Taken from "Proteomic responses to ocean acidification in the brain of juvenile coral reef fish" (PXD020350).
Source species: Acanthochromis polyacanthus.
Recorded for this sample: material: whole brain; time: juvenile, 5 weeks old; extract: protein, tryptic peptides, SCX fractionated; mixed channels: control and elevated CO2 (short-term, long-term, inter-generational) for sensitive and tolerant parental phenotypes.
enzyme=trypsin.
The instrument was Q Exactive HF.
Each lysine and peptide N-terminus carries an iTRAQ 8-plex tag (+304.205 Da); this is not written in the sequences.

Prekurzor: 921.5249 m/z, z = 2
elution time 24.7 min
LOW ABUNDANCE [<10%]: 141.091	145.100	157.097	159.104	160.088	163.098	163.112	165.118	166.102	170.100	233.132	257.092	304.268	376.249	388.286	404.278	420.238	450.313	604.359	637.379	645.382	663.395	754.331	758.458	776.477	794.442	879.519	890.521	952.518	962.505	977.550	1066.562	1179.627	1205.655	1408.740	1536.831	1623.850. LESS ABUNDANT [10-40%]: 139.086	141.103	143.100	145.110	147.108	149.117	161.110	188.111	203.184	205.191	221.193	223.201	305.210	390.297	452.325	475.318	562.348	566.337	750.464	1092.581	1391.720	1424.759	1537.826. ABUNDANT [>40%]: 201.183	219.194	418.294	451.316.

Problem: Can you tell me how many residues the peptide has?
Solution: 12 residues.

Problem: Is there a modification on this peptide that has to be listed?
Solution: No.

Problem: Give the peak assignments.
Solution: 451.316 is y1 | 418.294 is b1 | 305.210 is whole tag | 1092.581 is b8 | 1391.720 is b11 | 475.318 is b2 | 566.337 is y2 | 750.464 is y4 | 562.348 is b3 | 1424.759 is y11 | 390.297 is a1 | 776.477 is b5 | 637.379 is y3 | 663.395 is b4 | 890.521 is b6 | 645.382 is b4-H2O | 1066.562 is y7 | 1205.655 is b9 | 758.458 is b5-H2O | 977.550 is b7 | 952.518 is y6

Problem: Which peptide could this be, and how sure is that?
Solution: {"LGSTLNSDLADK": "99%"}